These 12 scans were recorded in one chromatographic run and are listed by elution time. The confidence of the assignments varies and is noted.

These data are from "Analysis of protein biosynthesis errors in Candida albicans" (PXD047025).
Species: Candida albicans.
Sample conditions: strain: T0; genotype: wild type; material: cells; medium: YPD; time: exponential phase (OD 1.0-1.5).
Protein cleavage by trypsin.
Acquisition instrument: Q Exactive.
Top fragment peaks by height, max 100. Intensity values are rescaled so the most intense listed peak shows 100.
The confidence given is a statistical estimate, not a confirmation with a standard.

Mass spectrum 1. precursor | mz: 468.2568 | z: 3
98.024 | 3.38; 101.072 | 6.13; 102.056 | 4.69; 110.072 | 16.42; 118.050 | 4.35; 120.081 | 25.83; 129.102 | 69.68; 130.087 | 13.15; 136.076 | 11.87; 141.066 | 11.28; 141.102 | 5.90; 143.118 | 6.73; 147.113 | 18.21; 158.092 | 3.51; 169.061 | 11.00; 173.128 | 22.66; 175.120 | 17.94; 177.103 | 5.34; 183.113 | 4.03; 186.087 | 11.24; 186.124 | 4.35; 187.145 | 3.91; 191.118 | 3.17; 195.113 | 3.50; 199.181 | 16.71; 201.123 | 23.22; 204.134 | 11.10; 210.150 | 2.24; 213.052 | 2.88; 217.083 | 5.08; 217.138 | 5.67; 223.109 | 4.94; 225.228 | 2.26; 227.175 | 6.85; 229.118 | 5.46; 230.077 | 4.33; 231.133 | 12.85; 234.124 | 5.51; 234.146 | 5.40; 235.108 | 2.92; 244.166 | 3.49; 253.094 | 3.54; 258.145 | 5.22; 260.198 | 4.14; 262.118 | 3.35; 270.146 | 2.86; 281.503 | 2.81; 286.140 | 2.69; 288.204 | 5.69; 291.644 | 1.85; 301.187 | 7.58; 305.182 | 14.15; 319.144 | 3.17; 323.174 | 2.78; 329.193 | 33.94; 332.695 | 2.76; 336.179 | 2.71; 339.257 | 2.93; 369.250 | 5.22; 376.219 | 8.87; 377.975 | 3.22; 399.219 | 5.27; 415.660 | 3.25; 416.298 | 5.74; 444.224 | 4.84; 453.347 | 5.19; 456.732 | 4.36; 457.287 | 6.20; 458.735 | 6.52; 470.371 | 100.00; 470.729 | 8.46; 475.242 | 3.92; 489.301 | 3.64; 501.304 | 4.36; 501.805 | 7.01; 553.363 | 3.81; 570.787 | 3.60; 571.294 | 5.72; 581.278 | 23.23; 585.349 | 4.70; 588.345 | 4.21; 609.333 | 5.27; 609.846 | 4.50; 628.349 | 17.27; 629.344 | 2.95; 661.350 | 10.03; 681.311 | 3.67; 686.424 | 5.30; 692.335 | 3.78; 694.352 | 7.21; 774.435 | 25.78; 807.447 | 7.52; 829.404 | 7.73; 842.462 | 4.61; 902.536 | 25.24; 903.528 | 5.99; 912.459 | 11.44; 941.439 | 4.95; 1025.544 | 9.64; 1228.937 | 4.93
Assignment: ANDTVKID(cam)LATGK
Confidence: strong, 90%
Modified residues: carbamidomethylation on D8
Formula: C59H103N17O22
Assignments: 129.102 is y1-H2O | 130.087 is y1-NH3 | 147.113 is y1 | 158.092 is a2 | 169.061 is b2-NH3 | 186.087 is b2 | 186.124 is y2-H2O | 204.134 is y2 | 305.182 is y3 | 376.219 is y4 | 489.301 is y5 | 501.304 is y9²⁺ | 609.333 is y11²⁺ | 661.350 is y6 | 774.435 is y7 | 902.536 is y8

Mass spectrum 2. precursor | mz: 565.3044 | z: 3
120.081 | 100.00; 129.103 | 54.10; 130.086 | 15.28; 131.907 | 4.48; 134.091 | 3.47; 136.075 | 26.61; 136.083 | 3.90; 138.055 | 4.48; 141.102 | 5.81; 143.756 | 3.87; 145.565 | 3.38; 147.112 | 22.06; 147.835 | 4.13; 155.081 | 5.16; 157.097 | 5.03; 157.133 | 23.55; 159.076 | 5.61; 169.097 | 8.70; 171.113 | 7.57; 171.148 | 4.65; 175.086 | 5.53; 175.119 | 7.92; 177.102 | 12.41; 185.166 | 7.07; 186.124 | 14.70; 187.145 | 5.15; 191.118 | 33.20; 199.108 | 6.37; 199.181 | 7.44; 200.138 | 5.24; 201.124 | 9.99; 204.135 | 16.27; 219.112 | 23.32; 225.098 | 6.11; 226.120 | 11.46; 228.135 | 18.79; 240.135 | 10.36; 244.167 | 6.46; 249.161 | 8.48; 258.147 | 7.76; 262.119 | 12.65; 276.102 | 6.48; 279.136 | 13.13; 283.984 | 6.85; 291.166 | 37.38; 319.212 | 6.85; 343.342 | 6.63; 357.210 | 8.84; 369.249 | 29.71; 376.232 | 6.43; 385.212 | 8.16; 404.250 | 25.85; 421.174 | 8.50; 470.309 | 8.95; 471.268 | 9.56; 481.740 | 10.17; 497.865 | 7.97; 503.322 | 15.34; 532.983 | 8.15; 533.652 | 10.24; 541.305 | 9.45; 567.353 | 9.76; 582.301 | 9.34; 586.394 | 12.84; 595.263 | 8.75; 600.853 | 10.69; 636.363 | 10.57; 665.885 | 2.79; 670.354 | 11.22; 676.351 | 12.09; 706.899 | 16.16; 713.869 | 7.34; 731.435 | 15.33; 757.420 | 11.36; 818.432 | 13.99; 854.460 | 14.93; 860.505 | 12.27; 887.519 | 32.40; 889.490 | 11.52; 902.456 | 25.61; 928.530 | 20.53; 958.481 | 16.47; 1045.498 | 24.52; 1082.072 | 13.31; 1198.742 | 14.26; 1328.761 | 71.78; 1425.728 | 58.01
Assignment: FAM(ox)GAGAK(cam)GVEVVISGK
Confidence: moderate, 70%
Assignments: 120.081 is immonium F | 129.103 is y1-H2O | 130.086 is y1-NH3 | 147.112 is y1 | 186.124 is y2-H2O | 191.118 is a2 | 204.135 is y2 | 219.112 is b2 | 240.135 is int. ISG-H2O | 258.147 is int. ISG | 276.102 is int. AM(ox)G | 291.166 is y3 | 357.210 is y7-H2O²⁺ | 404.250 is y4 | 503.322 is y5 | 600.853 is y12²⁺ | 636.363 is y13²⁺ | 731.435 is y7 | 887.519 is y9 | 1328.761 is y14

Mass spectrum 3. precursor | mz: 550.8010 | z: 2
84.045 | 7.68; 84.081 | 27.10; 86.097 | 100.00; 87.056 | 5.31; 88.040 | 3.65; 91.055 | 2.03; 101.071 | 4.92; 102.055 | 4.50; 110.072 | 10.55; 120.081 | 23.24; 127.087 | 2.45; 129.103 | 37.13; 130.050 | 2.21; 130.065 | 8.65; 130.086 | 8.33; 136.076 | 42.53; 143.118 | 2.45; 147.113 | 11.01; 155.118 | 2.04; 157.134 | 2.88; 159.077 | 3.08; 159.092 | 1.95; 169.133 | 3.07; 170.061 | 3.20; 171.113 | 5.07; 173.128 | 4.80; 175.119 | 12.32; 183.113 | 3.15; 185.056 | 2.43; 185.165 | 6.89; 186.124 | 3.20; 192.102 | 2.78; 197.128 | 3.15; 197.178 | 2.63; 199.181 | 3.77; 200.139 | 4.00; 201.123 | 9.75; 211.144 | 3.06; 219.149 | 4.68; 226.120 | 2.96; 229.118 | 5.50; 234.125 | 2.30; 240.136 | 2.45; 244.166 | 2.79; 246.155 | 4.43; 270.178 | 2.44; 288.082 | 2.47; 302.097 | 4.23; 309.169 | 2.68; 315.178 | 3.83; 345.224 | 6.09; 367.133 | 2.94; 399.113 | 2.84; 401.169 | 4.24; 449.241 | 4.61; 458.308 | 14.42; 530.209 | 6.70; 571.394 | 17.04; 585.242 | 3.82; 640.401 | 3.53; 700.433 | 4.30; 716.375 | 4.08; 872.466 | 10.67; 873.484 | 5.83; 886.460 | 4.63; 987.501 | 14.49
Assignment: IDD(cam)ELLVAR
Confidence: moderate, 70%
Assignments: 84.045 is immonium E-H2O | 86.097 is immonium L/I | 88.040 is immonium D | 102.055 is immonium E | 175.119 is y1 | 201.123 is a2 | 229.118 is b2 | 246.155 is y2 | 345.224 is y3 | 401.169 is b3 | 458.308 is y4 | 530.209 is b4 | 571.394 is y5 | 700.433 is y6 | 987.501 is y8

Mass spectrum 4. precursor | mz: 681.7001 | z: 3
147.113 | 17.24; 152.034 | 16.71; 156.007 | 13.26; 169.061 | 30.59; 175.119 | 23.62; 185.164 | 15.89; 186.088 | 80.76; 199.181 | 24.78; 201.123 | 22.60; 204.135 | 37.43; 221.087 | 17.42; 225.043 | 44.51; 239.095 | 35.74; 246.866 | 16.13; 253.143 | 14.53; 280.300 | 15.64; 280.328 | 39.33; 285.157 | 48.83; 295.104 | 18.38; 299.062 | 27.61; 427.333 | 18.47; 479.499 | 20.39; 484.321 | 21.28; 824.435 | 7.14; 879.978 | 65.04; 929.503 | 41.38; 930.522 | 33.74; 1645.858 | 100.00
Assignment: GQVISE(cam)EQRPGTPLFTVK
Confidence: very weak, 15%
Close rivals: GQVISEE(cam)QRPGTPLFTVK (very weak, 15%)
Assignments for the leading candidate: 147.113 is y1 | 169.061 is b2-NH3 | 186.088 is b2 | 201.123 is int. IS | 285.157 is b3 | 879.978 is y15²⁺ | 929.503 is y16²⁺ | 1645.858 is y14

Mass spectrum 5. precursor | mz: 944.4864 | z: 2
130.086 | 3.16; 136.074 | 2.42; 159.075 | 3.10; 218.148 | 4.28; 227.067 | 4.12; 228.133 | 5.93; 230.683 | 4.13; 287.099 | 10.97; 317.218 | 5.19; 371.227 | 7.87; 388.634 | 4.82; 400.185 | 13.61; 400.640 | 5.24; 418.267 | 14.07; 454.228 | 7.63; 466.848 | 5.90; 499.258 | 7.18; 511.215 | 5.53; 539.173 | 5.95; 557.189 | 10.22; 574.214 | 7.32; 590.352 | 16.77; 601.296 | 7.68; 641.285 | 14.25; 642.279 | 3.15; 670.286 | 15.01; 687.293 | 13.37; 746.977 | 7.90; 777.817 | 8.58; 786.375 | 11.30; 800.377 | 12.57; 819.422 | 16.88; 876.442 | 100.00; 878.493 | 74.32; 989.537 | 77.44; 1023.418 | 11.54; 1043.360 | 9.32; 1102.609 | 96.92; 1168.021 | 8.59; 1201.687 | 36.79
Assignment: SAEN(deam)GNIVIIGGGDTATVAK
Confidence: strong, 85%
Close rivals: SAENGN(deam)IVIIGGGDTATVAK (very weak, 10%)
Modified residues: deamidation on N4
Formula: C79H134N22O31
Assignments for the leading candidate: 130.086 is y1-NH3 | 159.075 is b2 | 218.148 is y2 | 228.133 is int. NI | 287.099 is int. N(deam)GN | 317.218 is y3 | 400.185 is int. N(deam)GNI | 418.267 is y4 | 557.189 is b6-NH3 | 574.214 is b6 | 590.352 is y6 | 687.293 is b7 | 786.375 is b8 | 819.422 is y9 | 876.442 is y10 | 989.537 is y11 | 1102.609 is y12 | 1201.687 is y13

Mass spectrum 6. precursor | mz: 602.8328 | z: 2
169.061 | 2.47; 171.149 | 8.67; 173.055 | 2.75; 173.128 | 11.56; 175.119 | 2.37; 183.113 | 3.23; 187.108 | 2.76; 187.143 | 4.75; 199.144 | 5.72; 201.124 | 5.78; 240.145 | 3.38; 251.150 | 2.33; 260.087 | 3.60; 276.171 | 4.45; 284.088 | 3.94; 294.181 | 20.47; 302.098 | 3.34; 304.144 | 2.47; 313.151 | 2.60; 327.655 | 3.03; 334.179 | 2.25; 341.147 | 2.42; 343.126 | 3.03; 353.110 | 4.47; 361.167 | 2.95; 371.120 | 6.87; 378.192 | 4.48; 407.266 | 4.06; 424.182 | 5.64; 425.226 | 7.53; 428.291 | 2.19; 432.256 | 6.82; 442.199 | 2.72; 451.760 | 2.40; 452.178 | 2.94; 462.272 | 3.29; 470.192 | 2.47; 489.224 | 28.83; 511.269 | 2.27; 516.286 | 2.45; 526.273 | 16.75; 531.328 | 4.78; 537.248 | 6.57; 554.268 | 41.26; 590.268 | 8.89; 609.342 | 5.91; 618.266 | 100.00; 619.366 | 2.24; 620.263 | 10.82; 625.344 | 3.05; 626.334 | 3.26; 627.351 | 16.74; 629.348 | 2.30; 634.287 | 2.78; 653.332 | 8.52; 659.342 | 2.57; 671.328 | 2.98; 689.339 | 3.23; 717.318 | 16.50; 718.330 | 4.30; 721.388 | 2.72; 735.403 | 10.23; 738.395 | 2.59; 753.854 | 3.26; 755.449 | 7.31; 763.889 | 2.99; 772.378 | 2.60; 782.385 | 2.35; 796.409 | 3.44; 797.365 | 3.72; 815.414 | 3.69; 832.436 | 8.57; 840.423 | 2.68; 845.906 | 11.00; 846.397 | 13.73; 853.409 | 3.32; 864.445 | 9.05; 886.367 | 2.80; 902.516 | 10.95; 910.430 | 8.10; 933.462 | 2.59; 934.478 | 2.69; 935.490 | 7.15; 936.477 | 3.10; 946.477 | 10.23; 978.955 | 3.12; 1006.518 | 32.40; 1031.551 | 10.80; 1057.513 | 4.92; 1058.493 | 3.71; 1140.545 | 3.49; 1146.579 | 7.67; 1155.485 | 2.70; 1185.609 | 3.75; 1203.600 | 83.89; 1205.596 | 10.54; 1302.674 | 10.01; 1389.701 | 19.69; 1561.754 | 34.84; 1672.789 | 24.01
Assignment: VVAAEGVGS(fo)LFK
Confidence: very weak, 35%
Assignments: 171.149 is a2 | 199.144 is b2 | 276.171 is y2-H2O | 294.181 is y2 | 407.266 is y3 | 735.403 is y7 | 864.445 is y8 | 935.490 is y9 | 1006.518 is y10

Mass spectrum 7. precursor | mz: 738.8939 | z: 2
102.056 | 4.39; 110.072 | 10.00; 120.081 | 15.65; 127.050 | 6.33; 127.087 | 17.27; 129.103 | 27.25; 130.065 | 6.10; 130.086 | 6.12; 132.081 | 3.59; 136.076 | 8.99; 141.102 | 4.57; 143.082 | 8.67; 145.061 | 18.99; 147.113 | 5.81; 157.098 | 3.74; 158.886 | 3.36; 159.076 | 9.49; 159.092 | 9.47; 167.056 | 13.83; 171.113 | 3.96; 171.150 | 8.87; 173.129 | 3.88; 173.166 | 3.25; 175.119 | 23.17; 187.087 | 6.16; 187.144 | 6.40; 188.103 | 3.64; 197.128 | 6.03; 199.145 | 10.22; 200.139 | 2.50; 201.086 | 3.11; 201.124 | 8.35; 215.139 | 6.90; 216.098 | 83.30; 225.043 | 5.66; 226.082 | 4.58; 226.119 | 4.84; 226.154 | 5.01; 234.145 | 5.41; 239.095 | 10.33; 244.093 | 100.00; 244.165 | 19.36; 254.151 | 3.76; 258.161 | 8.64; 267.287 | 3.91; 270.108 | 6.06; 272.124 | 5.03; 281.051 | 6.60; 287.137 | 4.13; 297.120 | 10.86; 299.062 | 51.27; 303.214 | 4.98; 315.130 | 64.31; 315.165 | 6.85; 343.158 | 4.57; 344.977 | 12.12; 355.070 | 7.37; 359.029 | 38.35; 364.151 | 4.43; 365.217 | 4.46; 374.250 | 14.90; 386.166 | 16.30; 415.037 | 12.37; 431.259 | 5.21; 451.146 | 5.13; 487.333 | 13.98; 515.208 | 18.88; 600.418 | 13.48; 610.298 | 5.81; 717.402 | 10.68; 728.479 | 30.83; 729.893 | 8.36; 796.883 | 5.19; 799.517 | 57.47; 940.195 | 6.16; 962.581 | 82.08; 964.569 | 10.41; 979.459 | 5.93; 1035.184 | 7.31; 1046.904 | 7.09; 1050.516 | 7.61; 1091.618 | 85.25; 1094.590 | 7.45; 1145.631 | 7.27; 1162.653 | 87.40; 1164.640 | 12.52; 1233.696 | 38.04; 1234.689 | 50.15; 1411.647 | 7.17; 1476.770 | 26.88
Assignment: D(cam)AAAEYAQLLAKR
Confidence: weak, 50%
Close rivals: (cam)-DAAAEYAQLLAKR (very weak, 20%)
Assignments for the leading candidate: 102.056 is immonium E | 136.076 is immonium Y | 143.082 is int. AA | 145.061 is a1 | 175.119 is y1 | 200.139 is int. AK | 201.086 is int. AE | 216.098 is a2 | 226.082 is b2-H2O | 244.093 is b2 | 272.124 is int. AAE | 287.137 is a3 | 297.120 is b3-H2O | 303.214 is y2 | 315.130 is b3 | 364.151 is int. AEY | 374.250 is y3 | 386.166 is b4 | 487.333 is y4 | 515.208 is b5 | 600.418 is y5 | 728.479 is y6 | 729.893 is precursor-H2O²⁺ | 799.517 is y7 | 962.581 is y8 | 1091.618 is y9 | 1145.631 is y10-NH3 | 1162.653 is y10 | 1233.696 is y11 | 1234.689 is y11+i

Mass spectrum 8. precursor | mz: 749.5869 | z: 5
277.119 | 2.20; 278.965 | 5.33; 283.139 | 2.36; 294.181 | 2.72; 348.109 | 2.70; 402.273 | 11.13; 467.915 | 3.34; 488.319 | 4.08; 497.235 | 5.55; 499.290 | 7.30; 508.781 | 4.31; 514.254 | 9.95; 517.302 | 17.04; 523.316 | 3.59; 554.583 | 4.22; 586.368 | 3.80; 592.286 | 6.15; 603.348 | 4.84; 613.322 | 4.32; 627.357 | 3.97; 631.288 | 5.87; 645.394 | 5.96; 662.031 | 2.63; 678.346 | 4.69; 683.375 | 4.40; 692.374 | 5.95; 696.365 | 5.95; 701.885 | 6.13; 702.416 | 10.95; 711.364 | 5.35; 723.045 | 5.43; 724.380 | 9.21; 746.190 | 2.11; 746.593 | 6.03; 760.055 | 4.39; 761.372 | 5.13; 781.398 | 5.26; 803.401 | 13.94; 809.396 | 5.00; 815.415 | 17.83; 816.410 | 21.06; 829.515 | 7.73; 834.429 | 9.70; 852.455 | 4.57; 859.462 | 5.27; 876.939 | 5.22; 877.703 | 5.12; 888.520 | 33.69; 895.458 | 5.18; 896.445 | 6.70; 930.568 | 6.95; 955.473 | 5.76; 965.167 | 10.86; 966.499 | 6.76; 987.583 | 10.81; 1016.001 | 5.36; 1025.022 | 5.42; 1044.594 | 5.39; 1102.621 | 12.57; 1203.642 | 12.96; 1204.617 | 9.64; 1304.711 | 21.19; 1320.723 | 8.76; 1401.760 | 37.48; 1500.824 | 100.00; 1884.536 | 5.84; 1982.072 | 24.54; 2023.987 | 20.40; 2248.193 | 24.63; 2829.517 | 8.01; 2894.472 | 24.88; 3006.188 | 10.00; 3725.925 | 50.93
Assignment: QIGTDAKHPLYLVFHGGSGSTQEEFNTAIKN(deam)GVVK
Confidence: strong, 90%
Modified residues: deamidation on N31
Formula: C167H259N45O53
Assignments: 402.273 is y4 | 497.235 is b5-H2O | 517.302 is y5 | 645.394 is y6 | 696.365 is b7-H2O | 723.045 is b21³⁺ | 746.190 is precursor-NH3⁵⁺ | 829.515 is y8 | 852.455 is b15-NH3²⁺ | 930.568 is y9 | 955.473 is y18²⁺ | 965.167 is y27³⁺ | 1025.022 is b20-NH3²⁺ | 1044.594 is y10 | 1320.723 is y12 | 2023.987 is y20

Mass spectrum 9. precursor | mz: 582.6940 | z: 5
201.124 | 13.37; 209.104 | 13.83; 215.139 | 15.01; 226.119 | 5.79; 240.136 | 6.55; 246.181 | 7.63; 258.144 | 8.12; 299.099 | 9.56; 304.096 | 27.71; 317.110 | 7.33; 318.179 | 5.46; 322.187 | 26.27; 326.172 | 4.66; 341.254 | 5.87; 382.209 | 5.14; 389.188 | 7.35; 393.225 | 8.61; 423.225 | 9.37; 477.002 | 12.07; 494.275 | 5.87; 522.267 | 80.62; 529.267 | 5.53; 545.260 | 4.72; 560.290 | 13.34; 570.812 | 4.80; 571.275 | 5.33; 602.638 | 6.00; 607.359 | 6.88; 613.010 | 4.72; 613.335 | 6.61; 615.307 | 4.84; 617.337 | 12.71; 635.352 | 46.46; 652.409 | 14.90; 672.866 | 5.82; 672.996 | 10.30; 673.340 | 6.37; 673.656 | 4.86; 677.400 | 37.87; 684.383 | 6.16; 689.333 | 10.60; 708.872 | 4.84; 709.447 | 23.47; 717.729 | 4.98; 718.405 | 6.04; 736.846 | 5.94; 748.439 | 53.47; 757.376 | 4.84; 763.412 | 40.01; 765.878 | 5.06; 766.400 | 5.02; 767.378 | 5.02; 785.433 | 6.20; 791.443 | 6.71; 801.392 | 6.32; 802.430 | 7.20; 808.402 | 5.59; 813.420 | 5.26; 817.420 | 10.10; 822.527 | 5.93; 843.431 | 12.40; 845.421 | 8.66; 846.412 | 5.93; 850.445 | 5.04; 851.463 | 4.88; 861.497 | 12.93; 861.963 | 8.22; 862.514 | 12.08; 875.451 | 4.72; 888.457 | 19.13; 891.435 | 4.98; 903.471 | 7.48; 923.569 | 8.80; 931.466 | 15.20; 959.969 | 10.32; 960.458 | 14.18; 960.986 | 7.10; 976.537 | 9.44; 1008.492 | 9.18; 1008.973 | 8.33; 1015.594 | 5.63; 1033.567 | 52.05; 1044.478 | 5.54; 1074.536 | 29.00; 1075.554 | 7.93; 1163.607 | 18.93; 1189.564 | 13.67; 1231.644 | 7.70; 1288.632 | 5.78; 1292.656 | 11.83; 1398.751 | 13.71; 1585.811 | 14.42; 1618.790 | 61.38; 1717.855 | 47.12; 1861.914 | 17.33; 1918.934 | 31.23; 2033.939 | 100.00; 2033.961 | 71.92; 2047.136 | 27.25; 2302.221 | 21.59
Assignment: AHLAEIQIN(deam)GGSVSDKVDWAKEHFEK
Confidence: strong, 90%
Modified residues: deamidation on N9
Formula: C129H197N35O42
Assignments: 209.104 is b2 | 258.144 is y2-H2O | 317.110 is int. N(deam)GGS | 318.179 is b6²⁺ | 322.187 is b3 | 382.209 is b7²⁺ | 393.225 is b4 | 423.225 is y3 | 494.275 is a5 | 522.267 is b5 | 560.290 is y4 | 607.359 is a6 | 617.337 is b6-H2O | 635.352 is b6 | 689.333 is y5 | 708.872 is y11²⁺ | 757.376 is y12-H2O²⁺ | 763.412 is b7 | 801.392 is y13-NH3²⁺ | 817.420 is y6 | 888.457 is y7 | 931.466 is y16²⁺ | 959.969 is y17²⁺ | 1008.973 is y18-NH3²⁺ | 1074.536 is y8 | 1189.564 is y9 | 1288.632 is y10 | 1618.790 is y13 | 1717.855 is y14 | 1861.914 is y16 | 1918.934 is y17 | 2033.961 is y18

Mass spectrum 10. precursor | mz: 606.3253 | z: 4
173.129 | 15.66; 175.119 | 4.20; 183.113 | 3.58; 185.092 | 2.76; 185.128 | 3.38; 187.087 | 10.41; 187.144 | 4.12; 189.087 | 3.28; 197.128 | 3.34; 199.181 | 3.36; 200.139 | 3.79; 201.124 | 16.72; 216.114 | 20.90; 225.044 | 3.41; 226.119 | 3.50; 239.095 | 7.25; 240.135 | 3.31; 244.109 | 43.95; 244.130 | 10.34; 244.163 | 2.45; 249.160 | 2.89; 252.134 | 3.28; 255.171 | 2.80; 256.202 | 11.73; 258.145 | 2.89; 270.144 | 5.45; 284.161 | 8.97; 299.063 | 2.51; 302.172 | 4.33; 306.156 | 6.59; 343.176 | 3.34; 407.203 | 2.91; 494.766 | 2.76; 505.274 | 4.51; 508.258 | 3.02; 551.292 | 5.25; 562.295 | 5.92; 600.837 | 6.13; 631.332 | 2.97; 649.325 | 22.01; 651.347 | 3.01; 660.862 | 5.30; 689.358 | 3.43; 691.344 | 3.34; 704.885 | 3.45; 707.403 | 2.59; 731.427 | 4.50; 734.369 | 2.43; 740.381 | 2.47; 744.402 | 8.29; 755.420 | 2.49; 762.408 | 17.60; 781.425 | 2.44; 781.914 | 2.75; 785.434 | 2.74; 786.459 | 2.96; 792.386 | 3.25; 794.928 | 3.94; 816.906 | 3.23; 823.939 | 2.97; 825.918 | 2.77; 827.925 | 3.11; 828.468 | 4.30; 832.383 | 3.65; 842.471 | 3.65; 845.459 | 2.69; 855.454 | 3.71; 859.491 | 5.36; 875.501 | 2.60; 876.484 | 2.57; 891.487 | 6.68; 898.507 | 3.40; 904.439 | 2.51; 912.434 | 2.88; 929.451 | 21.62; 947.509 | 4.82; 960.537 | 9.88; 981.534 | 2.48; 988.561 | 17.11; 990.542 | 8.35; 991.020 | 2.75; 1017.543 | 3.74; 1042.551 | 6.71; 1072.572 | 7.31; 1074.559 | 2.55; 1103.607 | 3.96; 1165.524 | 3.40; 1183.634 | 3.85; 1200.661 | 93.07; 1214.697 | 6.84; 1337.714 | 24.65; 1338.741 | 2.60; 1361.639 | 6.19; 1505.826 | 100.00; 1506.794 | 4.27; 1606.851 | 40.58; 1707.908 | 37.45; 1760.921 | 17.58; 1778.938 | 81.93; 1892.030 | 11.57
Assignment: GWVTSLATTPAHPDLLLSGSRDK
Confidence: very strong, 99%
Modified residues: none
Formula: C107H172N30O34
Assignments: 173.129 is int. VT-CO | 183.113 is int. VT-H2O | 185.128 is int. LA | 189.087 is int. TS | 201.124 is int. VT | 216.114 is a2 | 240.135 is int. LSG-H2O | 244.109 is b2 | 244.130 is y2-H2O | 252.134 is int. TPA-H2O | 258.145 is int. LSG | 270.144 is int. TPA | 284.161 is int. TSL-H2O | 302.172 is int. TSL | 306.156 is int. PAH | 343.176 is b3 | 407.203 is int. TPAH | 505.274 is y4 | 562.295 is y5 | 600.837 is y11²⁺ | 649.325 is y6 | 651.347 is b13-H2O²⁺ | 660.862 is y12-NH3²⁺ | 704.885 is y13²⁺ | 744.402 is y7-H2O | 762.408 is y7 | 794.928 is y15-H2O²⁺ | 845.459 is y16-H2O²⁺ | 875.501 is y8 | 981.534 is y19-NH3²⁺ | 988.561 is y9 | 1072.572 is b21-NH3²⁺ | 1103.607 is y10 | 1183.634 is y11-NH3 | 1200.661 is y11 | 1337.714 is y12 | 1505.826 is y14 | 1606.851 is y15 | 1707.908 is y16 | 1760.921 is y17-H2O | 1778.938 is y17 | 1892.030 is y18

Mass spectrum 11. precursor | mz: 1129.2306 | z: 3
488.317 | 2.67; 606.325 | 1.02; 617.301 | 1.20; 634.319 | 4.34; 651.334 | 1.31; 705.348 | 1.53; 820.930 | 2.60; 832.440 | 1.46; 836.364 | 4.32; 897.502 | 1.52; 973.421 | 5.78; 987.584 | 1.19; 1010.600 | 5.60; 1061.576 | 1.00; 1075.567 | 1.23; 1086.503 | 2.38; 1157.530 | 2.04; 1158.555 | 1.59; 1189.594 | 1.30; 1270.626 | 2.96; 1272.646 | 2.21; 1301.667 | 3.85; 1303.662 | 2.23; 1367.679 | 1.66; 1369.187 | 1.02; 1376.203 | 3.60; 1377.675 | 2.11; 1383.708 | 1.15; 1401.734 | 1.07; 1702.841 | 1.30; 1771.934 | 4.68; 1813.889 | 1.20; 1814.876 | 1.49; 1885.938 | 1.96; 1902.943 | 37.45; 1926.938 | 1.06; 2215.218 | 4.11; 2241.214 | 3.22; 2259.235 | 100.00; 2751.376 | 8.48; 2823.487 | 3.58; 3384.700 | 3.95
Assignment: KDQYVPEVSALDLSHTNGQLEIDADTADLVK at M+1
Confidence: weak, 60%
Assignments: 606.325 is a5 | 634.319 is b5 | 832.440 is y8 | 1189.594 is y11 | 1367.679 is y26-NH3²⁺ | 1702.841 is y16 | 1926.938 is y18 | 2751.376 is y26

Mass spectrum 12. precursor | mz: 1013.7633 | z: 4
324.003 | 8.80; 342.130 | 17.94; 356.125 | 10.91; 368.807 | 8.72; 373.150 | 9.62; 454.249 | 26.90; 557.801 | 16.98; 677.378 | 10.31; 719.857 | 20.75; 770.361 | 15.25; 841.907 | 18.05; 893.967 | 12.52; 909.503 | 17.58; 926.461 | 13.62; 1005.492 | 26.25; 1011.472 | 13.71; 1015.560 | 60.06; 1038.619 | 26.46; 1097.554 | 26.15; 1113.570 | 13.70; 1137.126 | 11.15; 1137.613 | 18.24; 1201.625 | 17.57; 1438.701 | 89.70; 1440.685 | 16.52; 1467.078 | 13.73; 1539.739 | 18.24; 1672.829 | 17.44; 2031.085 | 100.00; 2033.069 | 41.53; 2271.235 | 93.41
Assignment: IVSDWSNIVVAYEPVWAIGTGLAATPED(cam)AEETHKGIR
Confidence: very weak, 15%
Close rivals: IVSDWSNIVVAYEPVWAIGTGLAATPE(cam)DAEETHKGIR (very weak, 10%); IVSDWSNIVVAYEPVWAIGTGLAATPEDAEETH(cam)KGIR (very weak, 5%)
Assignments for the leading candidate: 719.857 is y12²⁺ | 770.361 is y13²⁺ | 926.461 is y17²⁺ | 1005.492 is y19²⁺ | 1097.554 is y21²⁺ | 1438.701 is y12 | 1539.739 is y13 | 1672.829 is b15